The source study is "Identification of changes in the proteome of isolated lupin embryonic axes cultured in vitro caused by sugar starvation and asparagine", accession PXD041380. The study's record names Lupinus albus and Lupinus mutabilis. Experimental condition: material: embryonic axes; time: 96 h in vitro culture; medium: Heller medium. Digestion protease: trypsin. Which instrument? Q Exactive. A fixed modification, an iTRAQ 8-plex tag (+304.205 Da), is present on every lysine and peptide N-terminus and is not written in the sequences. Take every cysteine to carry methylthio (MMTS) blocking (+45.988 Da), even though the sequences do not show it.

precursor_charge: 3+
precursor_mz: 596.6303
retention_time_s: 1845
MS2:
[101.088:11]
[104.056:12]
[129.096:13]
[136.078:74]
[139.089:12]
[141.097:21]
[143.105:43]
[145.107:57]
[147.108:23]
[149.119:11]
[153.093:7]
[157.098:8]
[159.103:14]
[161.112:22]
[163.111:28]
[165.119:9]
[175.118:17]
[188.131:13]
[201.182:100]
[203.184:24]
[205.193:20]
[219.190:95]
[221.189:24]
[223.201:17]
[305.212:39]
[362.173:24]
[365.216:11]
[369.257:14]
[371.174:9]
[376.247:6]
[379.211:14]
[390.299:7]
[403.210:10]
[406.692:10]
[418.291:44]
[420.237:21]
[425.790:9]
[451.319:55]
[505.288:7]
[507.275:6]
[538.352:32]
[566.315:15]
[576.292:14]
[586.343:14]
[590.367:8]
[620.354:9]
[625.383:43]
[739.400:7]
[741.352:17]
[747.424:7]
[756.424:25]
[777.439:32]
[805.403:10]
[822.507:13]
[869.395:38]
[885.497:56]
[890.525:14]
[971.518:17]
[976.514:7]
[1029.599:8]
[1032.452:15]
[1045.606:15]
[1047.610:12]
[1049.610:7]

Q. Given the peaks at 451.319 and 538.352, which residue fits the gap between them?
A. The peaks are 87.033 apart, matching serine (S) with residue mass 87.032.

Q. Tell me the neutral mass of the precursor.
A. That works out to 1786.869 Da: (m/z − 1.00728) × 3.

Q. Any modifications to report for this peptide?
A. Reportable modification: yes; oxidation on M4.

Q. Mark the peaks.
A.
  451.319 y1
  538.352 y2
  625.383 y3
  756.424 y4
  976.514 y6
  420.237 b1
  507.275 b2
  741.352 b4
  869.395 b6
  1032.452 b7
  739.400 y4-NH3
  576.292 b3-H2O
  805.403 b6-CH4SO
  566.315 a3
  136.078 immonium Y
  305.212 cleaved tag

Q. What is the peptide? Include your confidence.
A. DSSM[Oxidation]AGYMSSK (0.98)

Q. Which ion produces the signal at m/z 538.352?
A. At m/z 538.352 the ion is y2, which denotes the last 2 residues (SK), charge 1+.